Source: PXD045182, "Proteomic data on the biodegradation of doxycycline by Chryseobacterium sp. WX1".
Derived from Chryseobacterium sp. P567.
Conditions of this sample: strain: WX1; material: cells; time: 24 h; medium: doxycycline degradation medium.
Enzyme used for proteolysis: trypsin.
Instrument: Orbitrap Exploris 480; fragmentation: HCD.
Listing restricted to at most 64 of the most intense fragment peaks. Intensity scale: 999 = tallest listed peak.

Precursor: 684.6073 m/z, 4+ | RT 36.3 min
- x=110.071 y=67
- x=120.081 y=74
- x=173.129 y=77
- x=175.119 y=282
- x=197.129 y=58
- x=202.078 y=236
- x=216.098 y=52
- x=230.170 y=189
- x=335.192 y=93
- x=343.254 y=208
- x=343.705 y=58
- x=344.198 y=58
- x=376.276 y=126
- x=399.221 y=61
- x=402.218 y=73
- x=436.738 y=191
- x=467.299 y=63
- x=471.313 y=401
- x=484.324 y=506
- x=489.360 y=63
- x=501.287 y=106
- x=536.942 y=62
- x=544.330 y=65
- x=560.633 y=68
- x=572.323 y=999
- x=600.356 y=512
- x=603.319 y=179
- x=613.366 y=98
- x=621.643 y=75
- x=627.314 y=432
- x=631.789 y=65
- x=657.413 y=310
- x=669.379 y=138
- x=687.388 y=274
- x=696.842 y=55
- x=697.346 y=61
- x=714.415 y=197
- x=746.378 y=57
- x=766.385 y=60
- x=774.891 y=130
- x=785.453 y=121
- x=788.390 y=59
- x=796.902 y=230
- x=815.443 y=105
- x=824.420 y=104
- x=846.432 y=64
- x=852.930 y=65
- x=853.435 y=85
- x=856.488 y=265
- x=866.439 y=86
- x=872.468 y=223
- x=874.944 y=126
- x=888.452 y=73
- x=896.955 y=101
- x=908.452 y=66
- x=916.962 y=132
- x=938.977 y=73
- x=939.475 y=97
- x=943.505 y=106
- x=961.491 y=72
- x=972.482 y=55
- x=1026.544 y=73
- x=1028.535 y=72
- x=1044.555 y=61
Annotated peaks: 175.119 -> y1 +R; 484.324 -> y4 +PVI; 613.366 -> y5 +E; 714.415 -> y6 +T; 785.453 -> y7 +A; 856.488 -> y8 +A; 696.842 -> y13²⁺; 746.378 -> y14²⁺ +V; 796.902 -> y15²⁺ +T; 846.432 -> y16²⁺ +V; 896.955 -> y17²⁺ +T; 343.254 -> b1 +[TMT6plex]-L; 471.313 -> b2 +Q; 600.356 -> b3 +E; 687.388 -> b4 +S; 815.443 -> b5 +Q; 872.468 -> b6 +G; 943.505 -> b7 +A; 1044.555 -> b8 +T; 467.299 -> y4-NH3; 631.789 -> y12-NH3²⁺; 788.390 -> y15-NH3²⁺; 888.452 -> y17-NH3²⁺; 669.379 -> b4-H2O; 1026.544 -> b8-H2O; 197.129 -> int. PV; 216.098 -> int. SQ; 230.170 -> intact tag; 697.346 -> y13²⁺ 13C
Top hit: [TMT6plex]-LQESQGATVTVINVGDAATEPVIR with a calcium ion in place of two protons (+37.947 Da) (unlocalised) - probable